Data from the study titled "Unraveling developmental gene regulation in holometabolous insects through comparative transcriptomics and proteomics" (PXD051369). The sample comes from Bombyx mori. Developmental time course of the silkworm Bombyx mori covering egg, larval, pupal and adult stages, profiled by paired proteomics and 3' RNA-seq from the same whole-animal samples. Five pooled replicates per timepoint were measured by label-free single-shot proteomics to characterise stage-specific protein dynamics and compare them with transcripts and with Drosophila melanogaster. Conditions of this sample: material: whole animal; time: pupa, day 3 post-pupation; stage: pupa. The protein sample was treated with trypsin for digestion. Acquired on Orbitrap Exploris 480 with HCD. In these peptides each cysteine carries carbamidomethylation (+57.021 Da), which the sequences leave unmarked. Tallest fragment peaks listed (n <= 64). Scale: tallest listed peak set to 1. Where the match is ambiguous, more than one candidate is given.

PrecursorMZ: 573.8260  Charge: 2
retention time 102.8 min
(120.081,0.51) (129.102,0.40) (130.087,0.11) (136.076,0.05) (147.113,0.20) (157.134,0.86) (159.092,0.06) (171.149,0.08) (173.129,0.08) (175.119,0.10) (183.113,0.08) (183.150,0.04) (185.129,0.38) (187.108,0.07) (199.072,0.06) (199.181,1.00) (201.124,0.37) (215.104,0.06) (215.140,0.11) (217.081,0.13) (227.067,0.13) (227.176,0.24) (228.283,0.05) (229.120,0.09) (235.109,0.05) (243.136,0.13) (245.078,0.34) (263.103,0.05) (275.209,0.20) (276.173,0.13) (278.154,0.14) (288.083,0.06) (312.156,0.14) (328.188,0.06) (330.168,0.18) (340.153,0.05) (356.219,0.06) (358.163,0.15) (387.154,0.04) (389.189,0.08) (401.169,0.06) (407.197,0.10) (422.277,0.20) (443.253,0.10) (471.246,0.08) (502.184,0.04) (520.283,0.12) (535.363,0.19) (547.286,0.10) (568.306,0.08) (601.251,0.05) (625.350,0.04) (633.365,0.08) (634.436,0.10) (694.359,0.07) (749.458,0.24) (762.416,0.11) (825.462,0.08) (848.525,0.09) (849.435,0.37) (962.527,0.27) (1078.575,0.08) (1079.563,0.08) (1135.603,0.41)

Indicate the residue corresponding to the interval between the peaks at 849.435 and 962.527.
Delta = 113.092; match: leucine or isoleucine (L/I) (residue mass 113.084).

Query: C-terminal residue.
Lysine [K].

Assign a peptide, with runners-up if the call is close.
AIISEILEMK
Probability correct: 0.99
Not ruled out: none

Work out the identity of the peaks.
* 157.134 = a2
* 129.102 = y1-H2O
* 185.129 = b2
* 849.435 = y7
* 962.527 = y8
* 147.113 = y1
* 330.168 = internal-ISE
* 278.154 = y2
* 312.156 = internal-ISE-H2O
* 520.283 = y4
* 130.087 = y1-NH3
* 762.416 = y6
* 407.197 = y3
* 443.253 = internal-IISE
* 633.365 = y5
* 389.189 = y3-H2O
Likely interfering peptide: LIEDIGDDVDVLFKK [z=3] - b2 227.176, y2 275.209, b3 356.219, y3 422.277, b4 471.246, y4 535.363, y6 749.458, y7 848.525, y9 1078.575, y10 1135.603